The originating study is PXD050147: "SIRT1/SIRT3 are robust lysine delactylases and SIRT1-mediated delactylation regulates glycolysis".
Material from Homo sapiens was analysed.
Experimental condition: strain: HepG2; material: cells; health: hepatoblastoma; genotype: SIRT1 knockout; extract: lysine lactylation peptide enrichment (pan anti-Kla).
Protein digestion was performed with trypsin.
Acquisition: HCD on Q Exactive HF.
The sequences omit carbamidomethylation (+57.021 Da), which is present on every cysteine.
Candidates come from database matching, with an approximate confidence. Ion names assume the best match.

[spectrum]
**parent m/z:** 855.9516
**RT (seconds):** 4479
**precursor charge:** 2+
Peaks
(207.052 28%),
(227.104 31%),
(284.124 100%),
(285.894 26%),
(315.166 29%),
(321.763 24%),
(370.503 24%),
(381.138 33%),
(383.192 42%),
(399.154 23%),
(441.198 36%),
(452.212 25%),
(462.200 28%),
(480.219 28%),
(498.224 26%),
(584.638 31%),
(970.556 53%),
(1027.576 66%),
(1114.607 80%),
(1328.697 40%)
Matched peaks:
227.104,int(PE)
284.124,b3
315.166,y3-H2O
383.192,b4
441.198,int(PEVD)
498.224,b5
970.556,y8
1027.576,y9
1114.607,y10
1328.697,y12
Candidates, best first:
  GPEVDVSGPK(+72.02)LNIEGK	very weak, 35%
Neutral mass: 1709.889 Da